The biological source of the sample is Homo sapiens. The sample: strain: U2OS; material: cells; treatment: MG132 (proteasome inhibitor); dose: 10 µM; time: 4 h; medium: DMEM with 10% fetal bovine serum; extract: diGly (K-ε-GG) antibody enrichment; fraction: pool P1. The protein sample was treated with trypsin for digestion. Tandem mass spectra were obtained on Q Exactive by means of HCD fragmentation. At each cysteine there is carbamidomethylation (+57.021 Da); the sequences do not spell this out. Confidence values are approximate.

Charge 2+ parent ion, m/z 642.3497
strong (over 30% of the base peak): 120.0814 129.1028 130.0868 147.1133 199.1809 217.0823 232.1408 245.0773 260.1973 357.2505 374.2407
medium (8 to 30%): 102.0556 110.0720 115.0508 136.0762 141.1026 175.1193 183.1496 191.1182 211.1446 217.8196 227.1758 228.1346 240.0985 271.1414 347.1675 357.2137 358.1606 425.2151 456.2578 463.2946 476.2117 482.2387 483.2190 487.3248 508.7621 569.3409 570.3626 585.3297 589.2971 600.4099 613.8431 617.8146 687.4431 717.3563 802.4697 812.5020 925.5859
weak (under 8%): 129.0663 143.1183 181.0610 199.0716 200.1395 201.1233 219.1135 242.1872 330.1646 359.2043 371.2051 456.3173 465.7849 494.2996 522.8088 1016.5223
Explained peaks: y1-H2O (129.1028), y1-NH3 (130.0868), y1 (147.1133), b2 (240.0985), y2-H2O (242.1872), y2 (260.1973), y3-NH3 (357.2137), y3 (374.2407), b3 (482.2387), y4 (487.3248), y8++ (522.8088), y5 (600.4099), y6 (687.4431), y7 (802.4697)
Assignment: [Gln->pyro-Glu]-QQK[GG]DSLINLK (confidence 99%)
Mods: cyclisation to pyroglutamate on the N-terminus and a diglycine remnant of ubiquitin on K3; Explained intensity: 30%; Species: Homo sapiens; Observed mass: 1282.685 Da; Order taken from the database: Q1-Q2